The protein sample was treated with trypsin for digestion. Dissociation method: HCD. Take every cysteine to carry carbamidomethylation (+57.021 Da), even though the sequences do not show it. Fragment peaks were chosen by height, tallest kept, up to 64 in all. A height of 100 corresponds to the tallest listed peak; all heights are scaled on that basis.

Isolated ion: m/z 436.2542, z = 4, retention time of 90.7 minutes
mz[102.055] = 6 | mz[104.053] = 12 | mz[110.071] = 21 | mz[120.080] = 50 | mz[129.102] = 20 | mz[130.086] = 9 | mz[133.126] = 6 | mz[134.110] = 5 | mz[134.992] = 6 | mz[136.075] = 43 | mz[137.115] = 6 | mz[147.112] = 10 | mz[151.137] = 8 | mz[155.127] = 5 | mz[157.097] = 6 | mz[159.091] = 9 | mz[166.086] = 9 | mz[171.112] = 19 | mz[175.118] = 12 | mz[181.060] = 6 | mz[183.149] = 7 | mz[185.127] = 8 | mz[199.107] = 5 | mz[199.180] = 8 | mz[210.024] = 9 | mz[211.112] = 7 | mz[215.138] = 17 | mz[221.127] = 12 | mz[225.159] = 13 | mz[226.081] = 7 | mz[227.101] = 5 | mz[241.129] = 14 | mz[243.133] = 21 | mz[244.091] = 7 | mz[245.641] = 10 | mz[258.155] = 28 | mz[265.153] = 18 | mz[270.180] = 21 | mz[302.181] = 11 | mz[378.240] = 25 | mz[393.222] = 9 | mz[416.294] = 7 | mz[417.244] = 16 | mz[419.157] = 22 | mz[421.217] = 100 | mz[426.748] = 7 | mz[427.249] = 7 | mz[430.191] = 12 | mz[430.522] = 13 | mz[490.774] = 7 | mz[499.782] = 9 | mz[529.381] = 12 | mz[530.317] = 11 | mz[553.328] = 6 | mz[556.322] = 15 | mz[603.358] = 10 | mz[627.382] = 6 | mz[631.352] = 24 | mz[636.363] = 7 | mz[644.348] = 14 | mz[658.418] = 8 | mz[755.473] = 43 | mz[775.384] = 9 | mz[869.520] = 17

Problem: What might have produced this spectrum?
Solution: TRYPILENPEILRK, 0.99

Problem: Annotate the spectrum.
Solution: 102.055 [immonium E], 129.102 [y1-H2O+], 130.086 [y1-NH3+], 136.075 [immonium Y], 147.112 [y1+], 199.107 [internal-PE-CO], 211.112 [b3++], 215.138 [internal-LE-CO], 226.081 [internal-EN-H2O], 227.101 [internal-PE], 241.129 [b2-NH3+], 243.133 [internal-LE], 244.091 [internal-EN], 258.155 [b2+], 378.240 [y6++], 393.222 [a3+], 416.294 [y3+], 421.217 [b3+], 426.748 [y7-NH3++], 427.249 [y7-NH3++ M+1], 490.774 [y8-H2O++], 499.782 [y8++], 529.381 [y4+], 556.322 [y9++], 603.358 [a5+], 631.352 [b5+], 658.418 [y5+], 755.473 [y6+], 869.520 [y7+]

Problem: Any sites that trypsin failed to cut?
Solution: 2, on the C-terminal side of R2 and R13.

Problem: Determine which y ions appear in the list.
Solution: y1, y3, y4, y5, y6, y7, y8 and y9.